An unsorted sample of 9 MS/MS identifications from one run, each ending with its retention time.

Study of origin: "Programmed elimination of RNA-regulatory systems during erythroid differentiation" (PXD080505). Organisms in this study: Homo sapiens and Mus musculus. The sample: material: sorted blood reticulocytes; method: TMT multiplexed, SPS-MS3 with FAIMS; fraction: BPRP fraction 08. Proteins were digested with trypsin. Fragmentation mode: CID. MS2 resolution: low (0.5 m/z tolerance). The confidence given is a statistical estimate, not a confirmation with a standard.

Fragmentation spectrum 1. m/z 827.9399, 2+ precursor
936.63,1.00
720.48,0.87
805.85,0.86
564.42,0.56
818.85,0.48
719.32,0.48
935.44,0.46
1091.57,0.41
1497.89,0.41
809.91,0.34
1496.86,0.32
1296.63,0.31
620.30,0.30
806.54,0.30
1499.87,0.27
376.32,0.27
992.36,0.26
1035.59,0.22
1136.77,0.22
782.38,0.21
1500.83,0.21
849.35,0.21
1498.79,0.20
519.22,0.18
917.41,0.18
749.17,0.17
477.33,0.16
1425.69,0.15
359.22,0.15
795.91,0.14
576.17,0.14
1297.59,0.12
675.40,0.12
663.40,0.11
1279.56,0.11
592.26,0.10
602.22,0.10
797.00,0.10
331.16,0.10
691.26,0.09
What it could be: {"(tmt)-EC(cam)TVSEGVSTK(tmt)": "99%"}
Fragment matches: 331.16 a1, 359.22 b1, 376.32 y1, 477.33 y2, 519.22 b2, 564.42 y3, 592.26 a3, 602.22 b3-18, 620.30 b3, 663.40 y4, 719.32 b4, 720.48 y5, 806.54 b5, 818.85 p-18^2, 849.35 y6, 917.41 b6-18, 935.44 b6, 936.63 y7, 992.36 b7, 1035.59 y8, 1091.57 b8, 1136.77 y9, 1279.56 b10, 1296.63 y10, 1297.59 y10 13C
tR = 16.4 min

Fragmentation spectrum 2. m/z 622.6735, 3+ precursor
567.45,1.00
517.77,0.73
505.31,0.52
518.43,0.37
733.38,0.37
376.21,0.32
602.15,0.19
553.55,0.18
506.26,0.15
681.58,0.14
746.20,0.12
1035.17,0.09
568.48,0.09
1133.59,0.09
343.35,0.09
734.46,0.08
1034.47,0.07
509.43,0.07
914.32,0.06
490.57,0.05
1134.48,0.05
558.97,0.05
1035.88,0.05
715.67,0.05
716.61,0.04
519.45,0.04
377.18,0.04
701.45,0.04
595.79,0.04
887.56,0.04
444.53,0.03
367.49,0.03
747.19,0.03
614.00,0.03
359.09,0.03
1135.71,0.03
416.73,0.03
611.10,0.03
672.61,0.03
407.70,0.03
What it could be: {"(tmt)-LPFNEGM(ox)VLDEK(tmt)": "99%"}
Fragment matches: 343.35 b1, 376.21 y1, 377.18 y1 13C, 416.73 y5^2, 505.31 y2, 506.26 y2 13C, 517.77 b7^2, 567.45 b8^2, 681.58 b10^2, 701.45 b4, 733.38 y4, 734.46 y4 13C, 746.20 b11^2, 887.56 b6, 1034.47 b7, 1133.59 b8, 1134.48 b8 13C
tR = 69.2 min

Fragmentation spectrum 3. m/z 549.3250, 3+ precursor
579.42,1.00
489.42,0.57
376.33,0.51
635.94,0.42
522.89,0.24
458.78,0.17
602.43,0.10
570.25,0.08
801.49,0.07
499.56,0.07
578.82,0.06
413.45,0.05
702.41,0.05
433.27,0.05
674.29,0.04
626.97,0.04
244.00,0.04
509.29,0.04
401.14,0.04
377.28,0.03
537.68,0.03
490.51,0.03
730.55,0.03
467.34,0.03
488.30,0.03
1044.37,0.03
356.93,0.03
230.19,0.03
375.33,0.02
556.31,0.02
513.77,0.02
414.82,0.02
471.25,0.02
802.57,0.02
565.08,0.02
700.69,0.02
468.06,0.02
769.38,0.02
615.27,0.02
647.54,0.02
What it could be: {"(tmt)-VEPM(ox)VDQLLK(tmt)": "99%"}
Fragment matches: 376.33 y1, 377.28 y1 13C, 458.78 b6^2, 489.42 y2, 490.51 y2 13C, 513.77 b7-18^2, 522.89 b7^2, 579.42 b8^2, 602.43 y3, 626.97 b9-18^2, 635.94 b9^2, 702.41 b4, 730.55 y4, 801.49 b5, 802.57 b5 13C
tR = 62.9 min

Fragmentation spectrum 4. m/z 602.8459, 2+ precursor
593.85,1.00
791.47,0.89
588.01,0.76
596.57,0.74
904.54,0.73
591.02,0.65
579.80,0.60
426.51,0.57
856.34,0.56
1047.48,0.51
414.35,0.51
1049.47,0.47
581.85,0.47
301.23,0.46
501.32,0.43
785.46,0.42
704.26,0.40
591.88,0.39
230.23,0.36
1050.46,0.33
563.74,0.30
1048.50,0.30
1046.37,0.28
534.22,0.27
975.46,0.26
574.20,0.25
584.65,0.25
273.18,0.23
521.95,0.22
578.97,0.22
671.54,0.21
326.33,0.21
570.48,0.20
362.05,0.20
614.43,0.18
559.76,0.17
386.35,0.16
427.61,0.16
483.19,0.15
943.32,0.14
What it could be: {"(tmt)-AISLGGGASSR": "99%"}
Fragment matches: 273.18 a1, 301.23 b1, 386.35 a2, 414.35 b2, 483.19 b3-18, 501.32 b3, 534.22 y6, 574.20 y7-17, 591.02 y7, 593.85 p-18^2, 614.43 b4, 671.54 b5, 704.26 y8, 785.46 b7, 791.47 y9, 856.34 b8, 904.54 y10, 943.32 b9
tR = 21.2 min

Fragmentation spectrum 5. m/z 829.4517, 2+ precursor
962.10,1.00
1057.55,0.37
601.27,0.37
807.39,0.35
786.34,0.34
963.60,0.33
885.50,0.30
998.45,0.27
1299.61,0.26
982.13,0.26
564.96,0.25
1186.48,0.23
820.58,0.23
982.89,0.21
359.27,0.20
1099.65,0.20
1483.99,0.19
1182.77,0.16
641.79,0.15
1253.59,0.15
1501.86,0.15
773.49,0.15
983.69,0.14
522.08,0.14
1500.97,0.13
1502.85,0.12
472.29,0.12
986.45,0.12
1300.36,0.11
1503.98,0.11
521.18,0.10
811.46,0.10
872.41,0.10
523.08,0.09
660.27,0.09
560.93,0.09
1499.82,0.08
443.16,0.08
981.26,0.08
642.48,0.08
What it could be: {"(tmt)-ELEANVLTTAPDR": "99%"}
Fragment matches: 359.27 b1, 472.29 b2, 601.27 b3, 660.27 y6, 773.49 y7, 786.34 b5, 820.58 p-18^2, 872.41 y8, 885.50 b6, 986.45 y9, 998.45 b7, 1057.55 y10, 1099.65 b8, 1182.77 b9-18, 1186.48 y11, 1253.59 b10-18, 1299.61 y12, 1483.99 b12
tR = 36.0 min

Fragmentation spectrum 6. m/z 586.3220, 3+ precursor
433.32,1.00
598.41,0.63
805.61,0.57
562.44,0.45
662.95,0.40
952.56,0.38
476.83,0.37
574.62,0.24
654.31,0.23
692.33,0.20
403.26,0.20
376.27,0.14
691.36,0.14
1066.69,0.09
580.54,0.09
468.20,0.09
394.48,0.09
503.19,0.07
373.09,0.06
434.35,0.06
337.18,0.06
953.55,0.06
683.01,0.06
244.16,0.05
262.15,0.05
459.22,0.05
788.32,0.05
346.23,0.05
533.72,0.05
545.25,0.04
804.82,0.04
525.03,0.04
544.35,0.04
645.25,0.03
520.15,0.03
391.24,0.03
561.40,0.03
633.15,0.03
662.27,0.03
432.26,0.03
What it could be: {"(tmt)-DVTFLFNEEGK(tmt)": "99%"}
Fragment matches: 346.23 y4^2, 376.27 y1, 394.48 b5-18^2 or y5-18^2, 403.26 y5^2 or b5^2, 433.32 y2, 434.35 y2 13C, 476.83 y6^2 or b6^2, 544.35 y3-18, 562.44 y3, 580.54 p-18^3, 598.41 b8^2, 654.31 b9-18^2 or b9-17^2, 662.95 b9^2, 691.36 y4 or b10^2, 692.33 b4, 805.61 y5 or b5, 952.56 y6 or b6, 1066.69 b7
tR = 72.5 min

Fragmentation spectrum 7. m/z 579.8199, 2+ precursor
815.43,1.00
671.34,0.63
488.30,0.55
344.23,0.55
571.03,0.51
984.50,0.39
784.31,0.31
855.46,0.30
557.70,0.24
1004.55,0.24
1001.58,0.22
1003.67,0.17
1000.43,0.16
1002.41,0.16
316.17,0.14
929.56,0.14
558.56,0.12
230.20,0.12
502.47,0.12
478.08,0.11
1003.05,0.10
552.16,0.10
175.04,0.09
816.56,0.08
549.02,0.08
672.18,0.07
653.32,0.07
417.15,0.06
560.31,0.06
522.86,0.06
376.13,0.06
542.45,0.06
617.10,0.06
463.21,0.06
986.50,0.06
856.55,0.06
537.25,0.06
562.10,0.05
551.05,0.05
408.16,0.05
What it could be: {"(tmt)-NPTELAER": "99%"}
Fragment matches: 175.04 y1, 316.17 a1, 344.23 b1, 408.16 y7^2, 488.30 y4, 542.45 b3, 571.03 p-18^2, 653.32 b4-18, 671.34 b4, 672.18 b4 13C, 784.31 b5, 815.43 y7, 816.56 y7 13C, 855.46 b6, 856.55 b6 13C, 984.50 b7
tR = 14.1 min

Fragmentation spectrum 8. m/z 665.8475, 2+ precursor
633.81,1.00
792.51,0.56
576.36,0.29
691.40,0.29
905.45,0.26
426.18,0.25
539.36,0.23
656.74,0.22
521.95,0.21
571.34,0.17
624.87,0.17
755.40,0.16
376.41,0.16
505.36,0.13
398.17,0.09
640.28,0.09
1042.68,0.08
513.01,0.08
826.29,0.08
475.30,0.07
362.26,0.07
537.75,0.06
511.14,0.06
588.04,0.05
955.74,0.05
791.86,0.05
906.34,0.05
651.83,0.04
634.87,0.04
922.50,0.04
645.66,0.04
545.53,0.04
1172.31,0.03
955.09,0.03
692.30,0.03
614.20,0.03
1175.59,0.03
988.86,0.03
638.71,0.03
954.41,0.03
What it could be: {"(ac)-M(ox)VHLTDAEK(tmt)": "99%"}
Fragment matches: 376.41 y1, 398.17 a3, 426.18 b3, 505.36 y2, 513.01 y7-18^2, 521.95 y7^2, 539.36 b4, 571.34 y8^2, 576.36 y3, 640.28 b5, 656.74 p-18^2, 691.40 y4, 692.30 y4 13C, 755.40 b6, 792.51 y5, 826.29 b7, 905.45 y6, 906.34 y6 13C, 1042.68 y7
tR = 21.1 min

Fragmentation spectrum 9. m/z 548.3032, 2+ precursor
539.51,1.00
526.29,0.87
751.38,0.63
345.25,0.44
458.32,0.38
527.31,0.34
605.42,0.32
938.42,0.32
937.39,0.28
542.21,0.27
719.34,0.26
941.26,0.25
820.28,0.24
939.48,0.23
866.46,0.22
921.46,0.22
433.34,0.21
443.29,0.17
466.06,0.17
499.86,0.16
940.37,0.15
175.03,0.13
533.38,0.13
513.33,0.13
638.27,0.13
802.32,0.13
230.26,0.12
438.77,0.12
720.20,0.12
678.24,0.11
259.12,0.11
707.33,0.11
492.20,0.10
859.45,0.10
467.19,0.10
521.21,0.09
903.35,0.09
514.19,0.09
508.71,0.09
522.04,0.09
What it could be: {"(tmt)-DIFNTTR": "99%"}
Fragment matches: 175.03 y1, 259.12 y2-17, 345.25 b1, 458.32 b2, 539.51 p-18^2, 605.42 b3, 638.27 y5, 719.34 b4, 720.20 b4 13C, 751.38 y6, 802.32 b5-18, 820.28 b5, 903.35 b6-18, 921.46 b6
tR = 25.2 min